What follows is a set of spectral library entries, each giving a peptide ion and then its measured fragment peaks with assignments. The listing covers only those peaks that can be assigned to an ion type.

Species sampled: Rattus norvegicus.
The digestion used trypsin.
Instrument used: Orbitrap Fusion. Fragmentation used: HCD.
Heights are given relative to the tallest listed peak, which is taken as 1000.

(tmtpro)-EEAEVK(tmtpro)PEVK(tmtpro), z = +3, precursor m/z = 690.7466
<peaks>
305.214(638) [intact tag]
406.262(86) [a1]
434.257(344) [b1]
451.320(782) [y1]
550.388(236) [y2]
563.300(197) [b2]
604.895(97) [y5^2]
634.336(165) [b3]
647.878(440) [b6^2]
760.926(122) [b8^2]
763.378(411) [b4]
776.483(1000) [y4]
862.447(241) [b5]
1208.786(88) [y5]
</peaks>
Probability: 99%

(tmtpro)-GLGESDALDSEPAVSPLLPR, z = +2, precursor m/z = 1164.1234
<peaks>
175.119(280) [y1]
255.145(368) [y2-NH3]
272.172(549) [y2]
305.214(511) [intact tag]
355.197(130) [int PAVS]
362.236(694) [b1]
385.257(110) [y3]
447.325(297) [a2]
475.320(488) [b2]
532.341(171) [b3]
595.392(378) [y5]
633.390(112) [a4]
661.383(385) [b4]
682.424(422) [y6]
748.414(192) [b5]
781.489(132) [y7]
863.442(602) [b6]
934.479(217) [b7]
949.582(1000) [y9]
1155.618(256) [parent-NH3^2]
1280.688(106) [y12]
1281.688(146) [y12 13C]
1378.667(164) [b11]
1379.667(259) [b11 13C]
1464.802(198) [y14]
</peaks>
Probability: 99%